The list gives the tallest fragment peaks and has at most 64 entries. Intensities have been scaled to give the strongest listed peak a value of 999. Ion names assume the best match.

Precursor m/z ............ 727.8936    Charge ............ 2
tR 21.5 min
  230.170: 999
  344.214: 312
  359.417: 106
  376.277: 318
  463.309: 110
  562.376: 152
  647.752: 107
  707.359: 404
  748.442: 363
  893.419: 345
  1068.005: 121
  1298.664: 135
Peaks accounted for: tag ion (230.170) | b1 (344.214) | y1 (376.277) | y2 (463.309) | y3 (562.376) | b4 (707.359) | y5 (748.442) | b6 (893.419)
Call: [TMT6plex]-NTFDGEVSK[TMT6plex]
Assignment confidence: near certain, 99%
Mods: a TMT 6/10/11-plex tag on the N-terminus and a TMT 6/10/11-plex tag on K9 | Molecular formula: C58[13C]8H105N13[15N]2O21 | Theoretical neutral mass: 1453.7819 Da | Cleavages seen: 5 of 8 | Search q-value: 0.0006 | Source protein: Protein disulfide-isomerase (p4hb, A0A0R4IPV5) | Protein positions: 212-220 | Species: Danio rerio

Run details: The sample was taken from Danio rerio. Sample details: material: liver; time: 21 days exposure. Protein digestion was performed with trypsin. The instrument in this experiment was Q Exactive.